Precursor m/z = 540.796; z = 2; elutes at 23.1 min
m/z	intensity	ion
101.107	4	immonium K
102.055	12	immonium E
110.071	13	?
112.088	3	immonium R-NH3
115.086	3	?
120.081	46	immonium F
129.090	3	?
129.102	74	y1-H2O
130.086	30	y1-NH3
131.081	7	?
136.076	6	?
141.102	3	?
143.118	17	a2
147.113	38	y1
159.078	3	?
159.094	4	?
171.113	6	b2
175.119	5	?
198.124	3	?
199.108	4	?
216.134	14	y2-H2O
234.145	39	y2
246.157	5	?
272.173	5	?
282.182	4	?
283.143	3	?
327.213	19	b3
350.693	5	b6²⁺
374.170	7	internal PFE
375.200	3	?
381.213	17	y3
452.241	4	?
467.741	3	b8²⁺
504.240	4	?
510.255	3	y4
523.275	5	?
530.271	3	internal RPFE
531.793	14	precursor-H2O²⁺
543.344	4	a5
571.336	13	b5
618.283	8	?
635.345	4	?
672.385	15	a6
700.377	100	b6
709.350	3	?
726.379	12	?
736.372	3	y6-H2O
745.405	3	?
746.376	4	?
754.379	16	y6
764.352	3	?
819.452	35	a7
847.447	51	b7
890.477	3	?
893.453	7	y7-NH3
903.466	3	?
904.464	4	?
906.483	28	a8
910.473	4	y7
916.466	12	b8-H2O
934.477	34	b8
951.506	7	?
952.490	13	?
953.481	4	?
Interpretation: GIRPFEFSK
Est. probability: 99%
Modified residues: none; Chemical formula: C51H77N13O13; Matched intensity: 81%; Backbone bonds with an ion: 6 of 8; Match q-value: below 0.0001; From protein: 2-alkenal reductase (Amuc_0669, B2UPX1); Position in protein: 139-147

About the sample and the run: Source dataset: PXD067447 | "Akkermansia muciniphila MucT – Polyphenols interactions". Organism: Akkermansia muciniphila ATCC BAA-835. Sample conditions: strain: MucT (ATCC BAA-835); material: cells; medium: basal medium; treatment: vehicle control; time: 21 h. The peptides come from proteins digested with trypsin. Mass spectrometer Orbitrap Exploris 480, fragmentation HCD.